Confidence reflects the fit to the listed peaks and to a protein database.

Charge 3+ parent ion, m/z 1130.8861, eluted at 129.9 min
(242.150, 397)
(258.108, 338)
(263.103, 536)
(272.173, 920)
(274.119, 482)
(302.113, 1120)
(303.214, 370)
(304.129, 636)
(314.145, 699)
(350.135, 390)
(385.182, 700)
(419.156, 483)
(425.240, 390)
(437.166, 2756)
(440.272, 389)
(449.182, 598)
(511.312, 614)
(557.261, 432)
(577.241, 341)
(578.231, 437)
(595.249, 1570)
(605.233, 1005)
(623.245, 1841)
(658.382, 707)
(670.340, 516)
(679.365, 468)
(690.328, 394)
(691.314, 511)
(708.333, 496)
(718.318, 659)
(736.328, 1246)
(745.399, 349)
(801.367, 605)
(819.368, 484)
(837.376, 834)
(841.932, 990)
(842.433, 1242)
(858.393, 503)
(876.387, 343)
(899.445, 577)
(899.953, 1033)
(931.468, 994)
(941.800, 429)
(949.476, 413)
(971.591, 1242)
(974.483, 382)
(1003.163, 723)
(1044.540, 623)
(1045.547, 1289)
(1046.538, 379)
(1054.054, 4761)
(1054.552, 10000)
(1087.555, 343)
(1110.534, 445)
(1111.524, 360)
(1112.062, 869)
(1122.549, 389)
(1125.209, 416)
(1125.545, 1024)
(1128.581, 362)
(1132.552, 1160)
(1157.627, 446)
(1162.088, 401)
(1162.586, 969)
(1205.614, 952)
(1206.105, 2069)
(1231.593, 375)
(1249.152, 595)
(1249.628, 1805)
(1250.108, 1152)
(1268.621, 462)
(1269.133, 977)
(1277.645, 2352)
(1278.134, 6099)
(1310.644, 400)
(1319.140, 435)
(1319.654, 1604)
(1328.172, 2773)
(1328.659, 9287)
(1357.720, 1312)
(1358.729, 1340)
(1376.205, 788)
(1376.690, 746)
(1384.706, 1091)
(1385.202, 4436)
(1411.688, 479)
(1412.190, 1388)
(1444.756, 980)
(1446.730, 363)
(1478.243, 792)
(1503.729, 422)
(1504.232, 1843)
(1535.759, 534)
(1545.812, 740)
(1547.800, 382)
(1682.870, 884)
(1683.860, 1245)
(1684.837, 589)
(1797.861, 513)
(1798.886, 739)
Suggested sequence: SSFDWLTGSSTDPLVDHTSPSSDSLLFAHKR
Probability: 0.90
Next best: none
Modified residues: none
Calculated mass: 3389.6164 Da
Neutral mass: 3389.636 Da
Order not shown by the fragments: S1-D4, G8-S9, T11-D12, P13-V15, P20-D23, S24-L26, K30-R31
Peak labels: {"y2": 303.214, "b3-H2O": 304.129, "int(SFD)": 350.135, "b4-H2O": 419.156, "int(DPLV)": 425.240, "b4": 437.166, "y3": 440.272, "int(FDW)": 449.182, "y4": 511.312, "a5": 595.249, "b5-H2O": 605.233, "b5": 623.245, "y5": 658.382, "y12++": 679.365, "a6": 708.333, "b6-H2O": 718.318, "b6": 736.328, "b7-H2O": 819.368, "b7": 837.376, "y15++": 841.932, "y15++ iso1": 842.433, "b8-H2O": 876.387, "y16++": 899.445, "y16++ iso1": 899.953, "y8": 971.591, "y19-NH3++": 1045.547, "y19++": 1054.054, "y19++ iso1": 1054.552, "prec-NH3+++": 1125.209, "prec-NH3+++ iso1": 1125.545, "y21++": 1162.088, "y21++ iso1": 1162.586, "y22++": 1205.614, "y22++ iso1": 1206.105, "y24-H2O++": 1268.621, "y24-NH3++": 1269.133, "y24++": 1277.645, "y25-H2O++": 1319.140, "y25-NH3++": 1319.654, "y25++": 1328.172, "y12": 1357.720, "y12 iso1": 1358.729, "y26-NH3++": 1376.205, "y26++": 1384.706, "y13": 1444.756, "y14": 1545.812, "y15": 1682.870, "y15 iso1": 1683.860, "y16": 1797.861}

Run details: Species in the dataset: Homo sapiens and Mus musculus. The proteins had been digested by trypsin. The instrument used was Q Exactive.